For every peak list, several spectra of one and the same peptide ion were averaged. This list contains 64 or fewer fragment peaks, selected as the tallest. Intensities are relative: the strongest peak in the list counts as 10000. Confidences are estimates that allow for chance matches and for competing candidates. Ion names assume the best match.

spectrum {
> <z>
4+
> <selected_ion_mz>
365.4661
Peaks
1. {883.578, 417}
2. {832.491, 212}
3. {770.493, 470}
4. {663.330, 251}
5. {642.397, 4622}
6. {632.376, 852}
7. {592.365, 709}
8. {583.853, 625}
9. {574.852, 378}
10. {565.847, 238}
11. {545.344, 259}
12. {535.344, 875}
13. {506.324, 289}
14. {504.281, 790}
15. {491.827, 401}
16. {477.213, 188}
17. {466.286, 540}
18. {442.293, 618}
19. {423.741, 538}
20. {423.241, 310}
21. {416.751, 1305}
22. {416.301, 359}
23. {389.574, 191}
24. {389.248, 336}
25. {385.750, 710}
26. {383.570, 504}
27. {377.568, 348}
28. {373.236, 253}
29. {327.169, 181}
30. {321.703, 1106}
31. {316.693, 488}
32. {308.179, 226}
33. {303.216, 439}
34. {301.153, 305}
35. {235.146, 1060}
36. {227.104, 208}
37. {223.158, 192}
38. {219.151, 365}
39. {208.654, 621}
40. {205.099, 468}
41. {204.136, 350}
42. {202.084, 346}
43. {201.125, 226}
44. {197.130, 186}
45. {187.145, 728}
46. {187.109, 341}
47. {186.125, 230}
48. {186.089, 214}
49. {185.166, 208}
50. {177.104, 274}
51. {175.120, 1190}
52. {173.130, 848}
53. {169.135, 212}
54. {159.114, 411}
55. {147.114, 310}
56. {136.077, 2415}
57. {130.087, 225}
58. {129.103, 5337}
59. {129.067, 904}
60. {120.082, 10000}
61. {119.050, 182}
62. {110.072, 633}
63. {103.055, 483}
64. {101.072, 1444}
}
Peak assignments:
175.120 → y1+
303.216 → y2+
416.301 → y3+
208.654 → y3++
545.344 → y4+
642.397 → y5+
321.703 → y5++
770.493 → y6+
385.750 → y6++
883.578 → y7+
442.293 → y7++
491.827 → y8++
535.344 → y9++
592.365 → y10++
205.099 → b2+
477.213 → b5+
583.853 → y10-NH3++
177.104 → a2+
101.072 → int(GA-CO)
129.067 → int(GA)
159.114 → int(SV-CO)
186.089 → int(AN)
187.109 → int(SV)
202.084 → int(NS)
227.104 → int(PE)
301.153 → int(NSV)
120.082 → Imm-F
Call: FGANSVLKPEIKR
How sure: near certain, 99%
Not ruled out: nothing close
Monoisotopic mass: 1457.8354 Da
Bonds covered: 11 of 12
Species: Escherichia coli

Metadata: The sample analysed here came from Escherichia coli. Fragmentation | HCD.